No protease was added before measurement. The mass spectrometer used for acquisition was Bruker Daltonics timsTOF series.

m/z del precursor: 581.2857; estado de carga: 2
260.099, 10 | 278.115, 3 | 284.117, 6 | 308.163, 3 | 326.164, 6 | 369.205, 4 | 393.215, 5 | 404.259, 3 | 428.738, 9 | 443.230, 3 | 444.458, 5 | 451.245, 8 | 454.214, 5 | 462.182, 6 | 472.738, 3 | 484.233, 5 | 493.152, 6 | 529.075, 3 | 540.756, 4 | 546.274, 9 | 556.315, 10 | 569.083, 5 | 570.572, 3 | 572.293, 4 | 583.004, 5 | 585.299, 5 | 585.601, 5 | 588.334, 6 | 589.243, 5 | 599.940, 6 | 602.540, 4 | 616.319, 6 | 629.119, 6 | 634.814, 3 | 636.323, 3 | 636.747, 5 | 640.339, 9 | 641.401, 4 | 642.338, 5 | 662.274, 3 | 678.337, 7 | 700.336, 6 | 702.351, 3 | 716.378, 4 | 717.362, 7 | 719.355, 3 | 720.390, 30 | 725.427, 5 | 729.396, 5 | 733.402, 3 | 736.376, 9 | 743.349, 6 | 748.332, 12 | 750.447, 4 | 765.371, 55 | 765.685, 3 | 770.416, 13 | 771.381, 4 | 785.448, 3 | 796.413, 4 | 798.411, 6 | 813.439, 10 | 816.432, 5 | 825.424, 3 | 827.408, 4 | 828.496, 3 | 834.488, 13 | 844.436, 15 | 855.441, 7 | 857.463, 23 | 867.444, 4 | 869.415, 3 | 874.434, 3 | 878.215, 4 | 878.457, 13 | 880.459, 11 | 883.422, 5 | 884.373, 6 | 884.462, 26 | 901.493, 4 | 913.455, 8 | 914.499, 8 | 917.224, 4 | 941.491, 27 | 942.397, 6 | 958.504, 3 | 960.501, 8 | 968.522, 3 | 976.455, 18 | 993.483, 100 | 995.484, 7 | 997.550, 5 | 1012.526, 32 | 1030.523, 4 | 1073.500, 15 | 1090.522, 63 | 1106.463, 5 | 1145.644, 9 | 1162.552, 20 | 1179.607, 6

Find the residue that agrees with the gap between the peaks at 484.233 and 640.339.
The observed gap, 156.106, agrees with the residue mass of arginine (R), 156.101.

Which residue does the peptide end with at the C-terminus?
M = methionine.

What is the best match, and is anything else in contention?
1. APDLSRMLQM (almost certain)

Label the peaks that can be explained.
278.115,y2
284.117,b3
326.164,internal PDL
484.233,b5
572.293,parent-H2O++
640.339,b6
678.337,y5
700.336,internal PDLSRM
748.332,y6-NH3
765.371,y6
771.381,b7
867.444,b8-NH3
878.457,y7
884.462,b8
976.455,y8-NH3
993.483,y8
995.484,b9-NH3
1012.526,b9
1073.500,y9-NH3
1090.522,y9

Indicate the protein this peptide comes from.
E3 ubiquitin-protein ligase TRIM34 (TRIM34, Q9BYJ4), residues 280 to 289.

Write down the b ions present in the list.
b3, b5, b6, b7, b8 and b9.